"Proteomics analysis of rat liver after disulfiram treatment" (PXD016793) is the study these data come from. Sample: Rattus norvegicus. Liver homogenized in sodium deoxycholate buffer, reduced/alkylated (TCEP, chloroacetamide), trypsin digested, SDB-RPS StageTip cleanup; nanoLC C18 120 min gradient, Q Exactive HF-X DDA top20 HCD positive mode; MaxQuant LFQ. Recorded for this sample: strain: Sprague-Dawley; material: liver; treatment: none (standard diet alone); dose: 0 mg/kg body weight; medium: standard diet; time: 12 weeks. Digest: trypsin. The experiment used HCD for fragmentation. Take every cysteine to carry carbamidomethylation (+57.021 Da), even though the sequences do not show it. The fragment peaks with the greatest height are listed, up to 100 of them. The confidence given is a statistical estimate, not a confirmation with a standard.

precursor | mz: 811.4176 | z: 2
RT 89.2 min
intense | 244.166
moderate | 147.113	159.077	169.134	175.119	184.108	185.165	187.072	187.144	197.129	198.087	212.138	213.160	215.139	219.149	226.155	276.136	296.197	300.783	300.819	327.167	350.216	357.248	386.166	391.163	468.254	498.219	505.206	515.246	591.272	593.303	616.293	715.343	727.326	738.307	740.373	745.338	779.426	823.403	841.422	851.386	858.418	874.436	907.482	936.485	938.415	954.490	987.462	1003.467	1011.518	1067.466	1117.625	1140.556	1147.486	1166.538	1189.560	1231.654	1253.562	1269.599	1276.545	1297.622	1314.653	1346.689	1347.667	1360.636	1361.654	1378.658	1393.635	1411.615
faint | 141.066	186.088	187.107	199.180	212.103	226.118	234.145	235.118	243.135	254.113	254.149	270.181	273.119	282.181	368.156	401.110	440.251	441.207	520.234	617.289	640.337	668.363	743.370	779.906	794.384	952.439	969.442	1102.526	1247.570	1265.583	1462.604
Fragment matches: 147.113 (y1) | 212.138 (b2-CH4SO) | 226.155 (y2-H2O) | 244.166 (y2) | 276.136 (b2) | 327.167 (b3-CH4SO) | 357.248 (y3) | 391.163 (b3) | 441.207 (b4-CH4SO) | 505.206 (b4) | 715.343 (b6) | 907.482 (y8) | 1117.625 (y10) | 1147.486 (b10-NH3) | 1231.654 (y11) | 1247.570 (b11-H2O) | 1265.583 (b11) | 1346.689 (y12) | 1360.636 (b12-H2O) | 1361.654 (b12-NH3) | 1378.658 (b12)
Putative peptide: M[+15.9949]KDNPLTNFSTIPK (very high)
Mods: oxidation on M1
Elemental formula: C71H116N18O23S
Monoisotopic mass: 1620.8181 Da
Matched intensity: 33%
Bonds covered: 7 of 13
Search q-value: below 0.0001
Observed mass: 1620.821 Da
Residues whose order the peaks leave open: M1-K2, P5-L6, T7-T11